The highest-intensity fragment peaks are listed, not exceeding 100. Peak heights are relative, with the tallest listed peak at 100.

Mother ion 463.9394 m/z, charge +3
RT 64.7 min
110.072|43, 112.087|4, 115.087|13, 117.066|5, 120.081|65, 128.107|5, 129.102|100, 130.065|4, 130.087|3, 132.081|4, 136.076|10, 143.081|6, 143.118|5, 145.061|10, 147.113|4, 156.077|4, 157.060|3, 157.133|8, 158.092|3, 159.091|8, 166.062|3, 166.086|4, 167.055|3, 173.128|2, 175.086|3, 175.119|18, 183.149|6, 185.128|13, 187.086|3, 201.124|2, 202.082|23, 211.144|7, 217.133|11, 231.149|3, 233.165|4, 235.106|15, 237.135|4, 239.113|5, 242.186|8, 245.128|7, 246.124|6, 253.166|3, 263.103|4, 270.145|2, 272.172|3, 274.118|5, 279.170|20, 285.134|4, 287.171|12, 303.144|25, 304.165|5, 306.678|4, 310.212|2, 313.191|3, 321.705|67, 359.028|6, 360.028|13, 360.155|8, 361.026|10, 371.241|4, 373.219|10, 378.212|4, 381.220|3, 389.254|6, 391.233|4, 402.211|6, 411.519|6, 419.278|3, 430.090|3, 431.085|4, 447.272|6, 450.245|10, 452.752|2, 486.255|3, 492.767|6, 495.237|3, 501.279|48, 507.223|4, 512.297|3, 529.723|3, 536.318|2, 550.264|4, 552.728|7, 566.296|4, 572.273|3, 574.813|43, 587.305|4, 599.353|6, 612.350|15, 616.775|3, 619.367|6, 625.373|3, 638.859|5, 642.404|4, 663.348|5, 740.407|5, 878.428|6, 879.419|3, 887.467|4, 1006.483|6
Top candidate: LKFPFDIRPTR
Match probability: 0.99
Theoretical neutral mass: 1388.7929 Da
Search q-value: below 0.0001
Protein: Cyclic GMP-AMP synthase-like protein (CG7194, Q9VSH0)
Peak annotations: {"imm(R-17)": 112.087, "imm(F)": 120.081, "y1-17": 158.092, "y1": 175.119, "b2": 242.186, "y5-17^2": 313.191, "y5^2": 321.705, "internal PFD": 360.155, "b3-18": 371.241, "y3": 373.219, "b3": 389.254, "y7^2": 452.752, "y8-17^2": 492.767, "y8^2": 501.279, "internal FPFD": 507.223, "y4-17": 512.297, "y9-17^2": 566.296, "y9^2": 574.813, "y5-17": 625.373, "y10^2": 638.859, "y5": 642.404, "y6-17": 740.407, "y7-17": 887.467}

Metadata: The material is from Drosophila melanogaster. Protease for the digest: trypsin. Instrument: Q Exactive; fragmentation: HCD.